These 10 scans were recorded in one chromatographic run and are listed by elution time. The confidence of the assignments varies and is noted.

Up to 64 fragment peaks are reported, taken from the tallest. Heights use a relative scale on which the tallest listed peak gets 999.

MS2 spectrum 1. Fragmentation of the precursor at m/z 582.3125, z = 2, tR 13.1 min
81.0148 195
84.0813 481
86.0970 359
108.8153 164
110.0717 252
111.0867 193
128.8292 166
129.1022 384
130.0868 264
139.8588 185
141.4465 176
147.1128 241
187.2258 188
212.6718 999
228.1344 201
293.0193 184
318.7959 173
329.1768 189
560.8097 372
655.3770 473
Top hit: not identified

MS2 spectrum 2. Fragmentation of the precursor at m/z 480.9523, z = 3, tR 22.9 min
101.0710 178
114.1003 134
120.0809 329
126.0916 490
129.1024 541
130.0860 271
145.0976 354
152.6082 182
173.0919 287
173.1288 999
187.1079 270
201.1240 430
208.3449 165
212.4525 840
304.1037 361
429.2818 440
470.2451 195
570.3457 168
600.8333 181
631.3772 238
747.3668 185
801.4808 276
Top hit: TVTPAK(+42.01)AVTTPGKK
How sure: 90%
Peak labels:
y_4 429.2818
y_6 631.3772
y_8 801.4808
y_11++ 570.3457
b_2 201.1240
y_1-H2O 129.1024
y_1-NH3 130.0860
a_2 173.1288
imm. K(ac)-NH3 126.0916

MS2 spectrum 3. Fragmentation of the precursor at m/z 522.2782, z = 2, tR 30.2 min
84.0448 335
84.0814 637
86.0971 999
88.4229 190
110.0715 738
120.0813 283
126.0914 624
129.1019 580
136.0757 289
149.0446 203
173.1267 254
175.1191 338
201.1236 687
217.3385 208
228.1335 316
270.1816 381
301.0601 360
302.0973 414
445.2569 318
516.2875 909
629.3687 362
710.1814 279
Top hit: EGDLIAAQAR
How sure: 95%
Peak labels:
y_1 175.1191
y_4 445.2569
y_5 516.2875
y_6 629.3687
b_3 302.0973
imm. E-H2O 84.0448
imm. L/I 86.0971

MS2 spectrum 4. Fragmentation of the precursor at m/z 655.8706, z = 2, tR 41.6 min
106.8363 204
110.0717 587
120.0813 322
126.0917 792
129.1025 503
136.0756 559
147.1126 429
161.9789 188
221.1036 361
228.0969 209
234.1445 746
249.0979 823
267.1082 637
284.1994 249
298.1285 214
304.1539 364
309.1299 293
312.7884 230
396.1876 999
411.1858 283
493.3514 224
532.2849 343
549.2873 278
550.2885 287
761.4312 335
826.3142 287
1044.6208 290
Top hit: EHIK(+42.01)LVSIDSK
How sure: 90%
Peak labels:
y_1 147.1126
y_2 234.1445
y_5 549.2873
y_9 1044.6208
b_2 267.1082
y_1-H2O 129.1025
b_2-H2O 249.0979
b_4-H2O 532.2849
imm. H 110.0717
imm. K(ac)-NH3 126.0917

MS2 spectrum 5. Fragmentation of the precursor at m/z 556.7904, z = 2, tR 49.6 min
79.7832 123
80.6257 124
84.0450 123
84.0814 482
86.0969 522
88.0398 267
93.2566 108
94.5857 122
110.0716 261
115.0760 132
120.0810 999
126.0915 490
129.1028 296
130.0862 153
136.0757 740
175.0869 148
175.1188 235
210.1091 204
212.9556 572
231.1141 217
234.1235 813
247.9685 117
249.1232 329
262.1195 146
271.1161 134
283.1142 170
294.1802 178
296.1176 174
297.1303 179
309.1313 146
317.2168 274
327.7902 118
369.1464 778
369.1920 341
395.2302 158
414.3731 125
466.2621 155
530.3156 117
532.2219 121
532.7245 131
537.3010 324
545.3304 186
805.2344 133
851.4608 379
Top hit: unidentified

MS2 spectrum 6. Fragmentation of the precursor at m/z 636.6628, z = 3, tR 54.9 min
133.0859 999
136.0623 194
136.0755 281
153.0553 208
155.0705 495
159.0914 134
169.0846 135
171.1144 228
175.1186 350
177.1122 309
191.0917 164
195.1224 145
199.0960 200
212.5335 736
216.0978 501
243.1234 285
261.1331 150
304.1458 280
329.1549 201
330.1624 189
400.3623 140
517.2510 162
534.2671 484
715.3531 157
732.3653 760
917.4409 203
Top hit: TNVLGHLQQGGAPTPFDR
How sure: 90%
Peak labels:
y_1 175.1186
y_4 534.2671
y_6 732.3653
y_9 917.4409
b_2 216.0978

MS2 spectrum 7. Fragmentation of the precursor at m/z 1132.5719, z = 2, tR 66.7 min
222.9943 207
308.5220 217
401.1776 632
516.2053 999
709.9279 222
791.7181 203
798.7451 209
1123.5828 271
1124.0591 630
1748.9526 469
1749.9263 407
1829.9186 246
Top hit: REDDKLVVEC(+57.02)VMK(+42.01)GVTSTR
How sure: 45%
Alternative assignments: REDDK(+42.01)LVVEC(+57.02)VMKGVTSTR - 15%
Peak labels for the first candidate:
y_15 1748.9526
b_3 401.1776
b_4 516.2053
precursor-H2O++ 1123.5828
precursor-NH3++ 1124.0591

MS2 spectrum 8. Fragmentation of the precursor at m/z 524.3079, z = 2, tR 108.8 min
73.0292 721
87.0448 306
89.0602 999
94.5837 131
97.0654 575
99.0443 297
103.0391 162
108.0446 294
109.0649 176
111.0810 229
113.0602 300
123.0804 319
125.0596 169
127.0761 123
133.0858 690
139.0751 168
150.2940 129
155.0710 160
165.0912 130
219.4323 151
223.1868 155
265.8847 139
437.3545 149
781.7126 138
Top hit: unassigned

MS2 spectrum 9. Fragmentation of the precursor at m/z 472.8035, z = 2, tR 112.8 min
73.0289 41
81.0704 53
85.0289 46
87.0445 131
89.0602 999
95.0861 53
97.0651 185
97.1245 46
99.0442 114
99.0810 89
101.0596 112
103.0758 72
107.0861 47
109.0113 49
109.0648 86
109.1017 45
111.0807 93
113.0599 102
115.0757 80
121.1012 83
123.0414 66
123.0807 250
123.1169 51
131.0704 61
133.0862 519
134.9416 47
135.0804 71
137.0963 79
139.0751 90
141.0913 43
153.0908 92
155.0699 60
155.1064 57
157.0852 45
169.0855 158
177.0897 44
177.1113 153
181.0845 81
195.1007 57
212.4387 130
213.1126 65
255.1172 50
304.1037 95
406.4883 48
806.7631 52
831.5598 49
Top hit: no confident match

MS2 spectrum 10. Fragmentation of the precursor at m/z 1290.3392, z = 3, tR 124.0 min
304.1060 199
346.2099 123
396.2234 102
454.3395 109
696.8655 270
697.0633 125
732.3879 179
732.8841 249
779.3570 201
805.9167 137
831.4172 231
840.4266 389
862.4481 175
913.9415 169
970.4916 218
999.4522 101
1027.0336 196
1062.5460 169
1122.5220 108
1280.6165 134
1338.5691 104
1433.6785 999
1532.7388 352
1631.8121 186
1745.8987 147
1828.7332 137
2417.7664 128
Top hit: no reliable match

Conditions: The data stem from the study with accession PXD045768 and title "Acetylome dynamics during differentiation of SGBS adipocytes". Sample organism: Homo sapiens. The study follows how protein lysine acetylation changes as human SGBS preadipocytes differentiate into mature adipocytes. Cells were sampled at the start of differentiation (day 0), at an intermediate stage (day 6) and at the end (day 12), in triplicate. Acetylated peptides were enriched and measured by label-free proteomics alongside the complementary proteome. Experimental condition: strain: SGBS; material: differentiating adipocytes (cells); treatment: adipogenic differentiation; extract: acetyl-lysine immunoaffinity enriched peptides. Proteins were subjected to digestion with trypsin. For these measurements the instrument was Q Exactive HF.